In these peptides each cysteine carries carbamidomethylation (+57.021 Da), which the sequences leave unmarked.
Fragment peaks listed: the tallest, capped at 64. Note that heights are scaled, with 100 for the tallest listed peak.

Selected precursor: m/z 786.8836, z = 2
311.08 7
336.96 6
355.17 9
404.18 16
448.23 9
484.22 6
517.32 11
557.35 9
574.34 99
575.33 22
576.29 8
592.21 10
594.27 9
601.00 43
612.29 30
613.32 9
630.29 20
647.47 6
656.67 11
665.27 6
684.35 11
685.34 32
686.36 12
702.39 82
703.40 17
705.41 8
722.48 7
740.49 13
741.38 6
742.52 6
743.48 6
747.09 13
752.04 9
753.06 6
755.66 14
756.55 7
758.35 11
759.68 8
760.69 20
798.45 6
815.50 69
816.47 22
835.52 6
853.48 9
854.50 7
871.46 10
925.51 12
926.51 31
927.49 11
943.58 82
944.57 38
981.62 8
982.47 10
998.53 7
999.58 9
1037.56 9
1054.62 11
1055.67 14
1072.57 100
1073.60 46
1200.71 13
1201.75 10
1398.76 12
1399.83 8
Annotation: 404.18 is y3 | 517.32 is y4 | 574.34 is y5 | 702.39 is y6 | 815.50 is y7 | 943.58 is y8 | 1072.57 is y9 | 1200.71 is y10 | 601.00 is y10++ | 665.27 is y11++ | 722.48 is y12++ | 630.29 is b5 | 758.35 is b6 | 871.46 is b7 | 999.58 is b8 | 1398.76 is b12 | 557.35 is y5-NH3 | 684.35 is y6-H2O | 685.34 is y6-NH3 | 798.45 is y7-NH3 | 925.51 is y8-H2O | 926.51 is y8-NH3 | 1054.62 is y9-H2O | 355.17 is b3-H2O | 484.22 is b4-NH3 | 612.29 is b5-H2O | 853.48 is b7-H2O | 981.62 is b8-H2O | 982.47 is b8-NH3 | 575.33 is y5 M+1 | 686.36 is y6-NH3 M+1 | 703.40 is y6 M+1 | 816.47 is y7 M+1 | 927.49 is y8-NH3 M+1 | 944.57 is y8 M+1 | 1073.60 is y9 M+1 | 1201.75 is y10 M+1 | 1399.83 is b12 M+1
Hits:
#1 (+27.99)-TNEKEQLQGLNDR, probability 80%
#2 T(+27.99)NEKEQLQGLNDR, probability 5%

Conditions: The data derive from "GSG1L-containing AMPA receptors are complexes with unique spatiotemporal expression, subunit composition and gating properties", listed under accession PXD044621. The sample was sourced from Rattus norvegicus. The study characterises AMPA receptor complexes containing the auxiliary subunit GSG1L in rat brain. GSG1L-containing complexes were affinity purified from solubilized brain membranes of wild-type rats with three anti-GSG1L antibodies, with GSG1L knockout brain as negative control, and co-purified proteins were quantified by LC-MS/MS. Sample conditions: material: brain membranes; extract: affinity purified protein complexes, in-gel tryptic digest. The digesting enzyme was trypsin. Measured on LTQ Orbitrap Elite. Expect fragment mass errors of up to 0.5 m/z.